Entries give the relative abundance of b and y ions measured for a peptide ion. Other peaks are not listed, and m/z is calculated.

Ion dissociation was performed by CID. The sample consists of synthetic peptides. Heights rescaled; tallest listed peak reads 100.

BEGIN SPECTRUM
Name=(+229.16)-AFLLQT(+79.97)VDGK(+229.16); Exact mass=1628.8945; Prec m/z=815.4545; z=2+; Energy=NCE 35
|mz|rel. int. (%)|assignment|
|-----|-----|-----|
|301.2073|11|b1|
|376.2757|40|y1|
|433.2972|100|y2|
|448.2757|16|b2|
|535.2783|7|y7^2|
|548.3242|26|y3|
|561.3598|21|b3|
|591.8203|4|y8^2|
|647.3926|53|y4|
|665.3545|2|y9^2|
|674.4438|35|b4|
|802.5024|30|b5|
|828.4066|4|y5|
|1069.5492|11|y7|
|1082.5848|2|b7|
|1182.6333|7|y8|
|1197.6118|53|b8|
|1254.6333|5|b9|
|1329.7017|7|y9|
END SPECTRUM

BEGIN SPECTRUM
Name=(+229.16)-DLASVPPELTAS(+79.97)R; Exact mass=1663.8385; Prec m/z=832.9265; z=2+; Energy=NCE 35
|mz|rel. int. (%)|assignment|
|-----|-----|-----|
|342.1173|1|y2|
|345.1971|15|b1|
|378.6680|2|y6^2|
|413.1544|1|y3|
|458.2812|11|b2|
|475.7208|2|y8^2|
|514.2021|2|y4|
|525.2550|1|y9^2|
|529.3184|32|b3|
|568.7710|2|y10^2|
|604.2896|7|y11^2|
|616.3503|20|b4|
|627.2862|6|y5|
|660.8316|4|y12^2|
|715.4188|100|b5|
|756.3287|5|y6|
|812.4716|15|b6|
|853.3815|20|y7|
|909.5243|3|b7|
|950.4343|72|y8|
|1038.5669|23|b8|
|1049.5027|5|y9|
|1136.5348|7|y10|
|1151.6510|4|b9|
|1207.5719|4|y11|
|1252.6986|3|b10|
|1320.6559|7|y12|
|1323.7357|3|b11|
|1490.7341|3|b12|
END SPECTRUM

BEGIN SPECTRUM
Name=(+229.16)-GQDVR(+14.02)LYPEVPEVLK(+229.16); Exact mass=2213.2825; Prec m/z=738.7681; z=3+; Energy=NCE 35
|mz|rel. int. (%)|assignment|
|-----|-----|-----|
|376.2757|3|y1|
|400.2348|1|b5^2|
|407.7654|3|y5^2|
|415.2502|1|b2|
|457.2996|1|y6^2|
|489.3598|3|y2|
|530.2772|45|b3|
|538.3085|2|b7^2|
|588.4282|4|y3|
|629.3456|1|b4|
|651.8790|14|y9^2|
|700.8904|12|b10^2|
|717.4708|7|y4|
|813.9381|4|b12^2|
|814.5236|19|y5|
|843.0136|100|y12^2|
|863.4723|3|b13^2|
|913.5920|4|y6|
|920.0143|3|b14^2|
|1075.6097|1|b7|
|1139.6874|3|y8|
|1302.7506|1|y9|
|1400.7736|3|b10|
END SPECTRUM

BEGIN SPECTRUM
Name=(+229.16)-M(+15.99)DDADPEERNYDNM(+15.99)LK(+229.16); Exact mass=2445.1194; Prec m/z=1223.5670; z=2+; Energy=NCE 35
|mz|rel. int. (%)|assignment|
|-----|-----|-----|
|376.2757|4|y1|
|607.2595|9|b3|
|750.4381|22|y4|
|793.3235|65|b5|
|827.4088|22|y11^2|
|920.4409|13|y13^2|
|977.9543|22|y14^2|
|1035.4678|4|y15^2|
|1142.5713|4|y7|
|1427.7151|9|y9|
|1653.8104|100|y11|
|1696.6958|35|b12|
|1839.8744|13|y13|
END SPECTRUM

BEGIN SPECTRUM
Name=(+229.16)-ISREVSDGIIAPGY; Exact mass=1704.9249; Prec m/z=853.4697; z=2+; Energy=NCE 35
|mz|rel. int. (%)|assignment|
|-----|-----|-----|
|336.1554|25|y3|
|343.2543|2|b1|
|407.1925|8|y4|
|508.7823|26|b7^2|
|537.2931|5|b8^2|
|586.3874|1|b3|
|593.8351|22|b9^2|
|633.3607|1|y6|
|650.3771|45|b10^2|
|682.3463|1|y13^2|
|685.8957|100|b11^2|
|690.3821|3|y7|
|715.4300|8|b4|
|734.4221|6|b12^2|
|762.9328|13|b13^2|
|805.4091|3|y8|
|814.4984|6|b5|
|901.5305|2|b6|
|1016.5574|35|b7|
|1073.5789|2|b8|
|1186.6630|13|b9|
|1299.7469|21|b10|
|1363.6852|4|y13|
|1370.7841|47|b11|
END SPECTRUM

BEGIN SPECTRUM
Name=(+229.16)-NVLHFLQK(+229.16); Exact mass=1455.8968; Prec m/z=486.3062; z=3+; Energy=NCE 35
|mz|rel. int. (%)|assignment|
|-----|-----|-----|
|252.6708|5|y2^2|
|309.2128|3|y3^2|
|344.2131|1|b1|
|347.2159|100|b4^2|
|376.2757|28|y1|
|382.7470|8|y4^2|
|420.7501|81|b5^2|
|443.2816|8|b2|
|451.2765|11|y5^2|
|504.3343|77|y2|
|541.3214|17|b7^2|
|556.3656|49|b3|
|557.3527|11|y7^2|
|617.4184|62|y3|
|693.4245|32|b4|
|764.4868|26|y4|
|840.4929|1|b5|
END SPECTRUM

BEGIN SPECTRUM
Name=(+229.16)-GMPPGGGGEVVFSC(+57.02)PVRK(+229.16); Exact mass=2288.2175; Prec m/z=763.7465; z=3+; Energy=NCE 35
|mz|rel. int. (%)|assignment|
|-----|-----|-----|
|287.1917|9|b1|
|364.7527|1|y4^2|
|376.2757|6|y1|
|418.2321|21|b2|
|488.2840|2|y6^2|
|515.2849|3|b3|
|532.3768|1|y2|
|561.8182|2|y7^2|
|611.3524|3|y8^2|
|631.4453|1|y3|
|660.8866|9|y9^2|
|669.3591|3|b5|
|725.4079|2|y10^2|
|726.3806|4|b6|
|728.4980|6|y4|
|753.9186|2|y11^2|
|782.4294|2|y12^2|
|783.4021|4|b7|
|810.9401|4|y13^2|
|839.4508|14|y14^2|
|840.4235|5|b8|
|888.5287|27|y5|
|936.5036|100|y16^2|
|957.4818|5|b17^2|
|969.4661|7|b9|
|975.5607|4|y6|
|1002.0239|4|y17^2|
|1068.5345|27|b10|
|1122.6292|4|y7|
|1167.6029|3|b11|
|1221.6975|3|y8|
|1320.7660|1|y9|
END SPECTRUM

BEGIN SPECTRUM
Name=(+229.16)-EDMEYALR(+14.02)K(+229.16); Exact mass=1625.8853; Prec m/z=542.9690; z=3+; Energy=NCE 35
|mz|rel. int. (%)|assignment|
|-----|-----|-----|
|188.6415|2|y1^2|
|330.2419|2|y3^2|
|359.2128|6|b1|
|365.7605|2|y4^2|
|376.2757|39|y1|
|447.2921|100|y5^2|
|474.2397|42|b2|
|511.8134|2|y6^2|
|577.3337|53|y7^2|
|605.2802|9|b3|
|626.3157|11|b8^2|
|634.8472|72|y8^2|
|734.3228|90|b4|
|893.5770|1|y5|
|897.3862|14|b5|
|968.4233|19|b6|
|1081.5073|7|b7|
END SPECTRUM

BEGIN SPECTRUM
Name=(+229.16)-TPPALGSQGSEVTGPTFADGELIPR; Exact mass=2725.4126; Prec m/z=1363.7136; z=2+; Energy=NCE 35
|mz|rel. int. (%)|assignment|
|-----|-----|-----|
|498.3398|4|y4|
|596.3605|3|b4|
|684.4039|42|y6|
|709.4446|3|b5|
|766.4661|1|b6|
|799.4308|3|y7|
|853.4981|2|b7|
|870.4680|4|y8|
|981.5566|3|b8|
|1017.5364|3|y9|
|1125.6101|3|b10|
|1150.0819|2|y23^2|
|1198.6083|100|y24^2|
|1215.6368|7|y11|
|1254.6527|8|b11|
|1272.6583|14|y12|
|1373.7059|9|y13|
|1454.7688|6|b13|
|1472.7744|6|y14|
|1511.7903|3|b14|
|1601.8170|2|y15|
|1688.8490|2|y16|
|1745.8705|6|y17|
|1856.9591|3|b17|
|1873.9291|1|y18|
|1960.9611|2|y19|
END SPECTRUM

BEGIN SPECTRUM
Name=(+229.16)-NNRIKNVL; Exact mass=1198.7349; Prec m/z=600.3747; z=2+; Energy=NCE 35
|mz|rel. int. (%)|assignment|
|-----|-----|-----|
|231.1703|2|y2|
|428.7718|11|y7^2|
|485.2932|44|b6^2|
|534.8274|100|b7^2|
|742.4934|1|y6|
|856.5363|3|y7|
|969.5791|9|b6|
|1068.6476|2|b7|
END SPECTRUM

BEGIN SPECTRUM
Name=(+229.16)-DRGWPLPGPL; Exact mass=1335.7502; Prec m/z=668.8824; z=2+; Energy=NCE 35
|mz|rel. int. (%)|assignment|
|-----|-----|-----|
|229.1547|34|y2|
|286.1761|9|y3|
|345.1971|8|b1|
|383.2289|47|y4|
|421.2296|10|b5^2|
|477.7716|27|b6^2|
|496.3130|3|y5|
|501.2982|4|b2|
|526.2980|12|b7^2|
|554.8087|22|b8^2|
|558.3197|3|b3|
|593.3657|7|y6|
|603.3351|19|b9^2|
|744.3990|20|b4|
|779.4450|3|y7|
|841.4518|4|b5|
|954.5359|100|b6|
|992.5676|8|y9|
|1108.6101|13|b8|
END SPECTRUM